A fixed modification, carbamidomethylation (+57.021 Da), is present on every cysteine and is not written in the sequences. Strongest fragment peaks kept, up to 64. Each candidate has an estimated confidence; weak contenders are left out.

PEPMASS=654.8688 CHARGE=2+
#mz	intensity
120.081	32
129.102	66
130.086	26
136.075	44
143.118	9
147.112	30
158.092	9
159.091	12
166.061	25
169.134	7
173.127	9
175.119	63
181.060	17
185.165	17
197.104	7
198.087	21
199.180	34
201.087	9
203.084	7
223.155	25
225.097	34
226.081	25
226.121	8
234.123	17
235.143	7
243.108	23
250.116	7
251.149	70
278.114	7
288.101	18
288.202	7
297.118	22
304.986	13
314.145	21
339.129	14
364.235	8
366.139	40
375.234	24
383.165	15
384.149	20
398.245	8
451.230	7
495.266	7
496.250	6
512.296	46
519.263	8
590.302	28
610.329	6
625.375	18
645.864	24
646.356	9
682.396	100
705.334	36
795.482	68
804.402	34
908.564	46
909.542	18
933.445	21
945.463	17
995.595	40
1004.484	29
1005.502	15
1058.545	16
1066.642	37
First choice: QNASLLGLHSIR
Match probability: 0.99
Could also be: -
Molecular formula: C56H97N19O17
Error: -6.1 ppm
Intensity explained: 51%
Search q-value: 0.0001
Observed mass: 1307.723 Da
Matched peaks: 158.09 y1-NH3 | 175.12 y1 | 223.16 LH-CO internal | 225.10 b2-H2O | 226.08 b2-NH3 | 243.11 b2 | 251.15 LH internal | 288.20 y2 | 297.12 b3-NH3 | 314.15 b3 | 375.23 y3 | 383.17 b4-H2O | 384.15 b4-NH3 | 398.25 y7 2+ | 495.27 y4-NH3 | 496.25 b5-H2O | 512.30 y4 | 625.38 y5 | 645.86 p-H2O 2+ | 646.36 p-NH3 2+ | 682.40 y6 | 795.48 y7 | 908.56 y8 | 995.60 y9 | 1066.64 y10

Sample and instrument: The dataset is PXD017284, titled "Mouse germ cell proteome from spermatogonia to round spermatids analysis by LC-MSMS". The sample is from Mus musculus. Sample details: material: male germ cells; fraction: fraction 5. Protease: trypsin. Setup: Q Exactive HF, HCD.